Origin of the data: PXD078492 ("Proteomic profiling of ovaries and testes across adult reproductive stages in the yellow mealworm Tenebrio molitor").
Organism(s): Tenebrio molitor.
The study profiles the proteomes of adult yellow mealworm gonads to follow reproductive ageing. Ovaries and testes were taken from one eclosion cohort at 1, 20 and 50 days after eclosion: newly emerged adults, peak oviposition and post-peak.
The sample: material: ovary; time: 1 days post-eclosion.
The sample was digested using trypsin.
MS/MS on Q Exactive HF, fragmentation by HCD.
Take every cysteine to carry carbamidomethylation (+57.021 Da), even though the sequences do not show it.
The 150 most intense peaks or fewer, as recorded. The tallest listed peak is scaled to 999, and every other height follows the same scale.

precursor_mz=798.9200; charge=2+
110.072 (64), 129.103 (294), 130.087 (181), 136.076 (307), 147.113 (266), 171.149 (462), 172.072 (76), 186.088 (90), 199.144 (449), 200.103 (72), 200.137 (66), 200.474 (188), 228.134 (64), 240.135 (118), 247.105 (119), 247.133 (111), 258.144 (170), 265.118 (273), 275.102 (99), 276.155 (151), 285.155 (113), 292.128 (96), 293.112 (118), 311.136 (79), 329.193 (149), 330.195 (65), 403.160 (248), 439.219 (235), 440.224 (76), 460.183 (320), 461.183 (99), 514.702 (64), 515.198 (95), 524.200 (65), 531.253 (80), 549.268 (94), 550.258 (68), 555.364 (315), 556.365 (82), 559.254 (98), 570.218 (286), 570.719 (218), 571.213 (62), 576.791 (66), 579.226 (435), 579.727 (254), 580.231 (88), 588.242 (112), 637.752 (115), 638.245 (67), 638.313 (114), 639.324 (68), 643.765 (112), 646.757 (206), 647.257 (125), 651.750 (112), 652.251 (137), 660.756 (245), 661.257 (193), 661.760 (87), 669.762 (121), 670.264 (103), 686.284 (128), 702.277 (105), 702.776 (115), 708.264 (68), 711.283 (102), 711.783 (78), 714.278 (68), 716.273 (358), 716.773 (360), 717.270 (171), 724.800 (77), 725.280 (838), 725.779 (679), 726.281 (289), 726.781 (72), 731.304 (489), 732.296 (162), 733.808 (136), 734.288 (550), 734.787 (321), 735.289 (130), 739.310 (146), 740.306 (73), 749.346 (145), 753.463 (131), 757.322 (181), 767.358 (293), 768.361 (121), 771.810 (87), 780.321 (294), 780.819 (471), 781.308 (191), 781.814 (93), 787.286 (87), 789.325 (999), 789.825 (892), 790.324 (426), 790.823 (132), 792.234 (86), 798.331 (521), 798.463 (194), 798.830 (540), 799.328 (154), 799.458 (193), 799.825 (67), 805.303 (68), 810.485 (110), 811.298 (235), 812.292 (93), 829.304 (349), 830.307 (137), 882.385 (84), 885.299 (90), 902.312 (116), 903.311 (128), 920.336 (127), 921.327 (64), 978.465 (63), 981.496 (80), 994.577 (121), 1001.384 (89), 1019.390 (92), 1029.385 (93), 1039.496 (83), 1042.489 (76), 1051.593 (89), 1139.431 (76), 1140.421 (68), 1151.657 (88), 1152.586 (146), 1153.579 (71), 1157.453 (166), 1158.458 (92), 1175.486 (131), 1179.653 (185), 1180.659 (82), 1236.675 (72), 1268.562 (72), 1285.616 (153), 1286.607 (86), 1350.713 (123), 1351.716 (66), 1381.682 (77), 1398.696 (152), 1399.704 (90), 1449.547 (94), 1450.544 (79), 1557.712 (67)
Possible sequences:
1. VVISRPTGPSGQGNLD (prob. 99%)
Elemental formula: C67H113N21O24
Precursor mass error: -0.8 ppm
Backbone bonds with an ion: 10 of 15
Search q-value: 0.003
Cleavage: one end was not made by the enzyme
Order taken from the database: S4-R5, P6-T7, P9-S10, L15-D16
Assigned peaks: 171.149 = a2, 199.144 = b2, 247.133 = y2, 555.364 = b5, 556.365 = b5 isotope, 753.463 = b7, 810.485 = b8, 994.577 = b10, 1042.489 = y11, 1051.593 = b11, 1151.657 = a12, 1179.653 = b12, 1180.659 = b12 isotope, 1236.675 = b13, 1285.616 = y13, 1350.713 = b14, 1351.716 = b14 isotope, 1381.682 = y14-NH3, 1398.696 = y14, 1399.704 = y14 isotope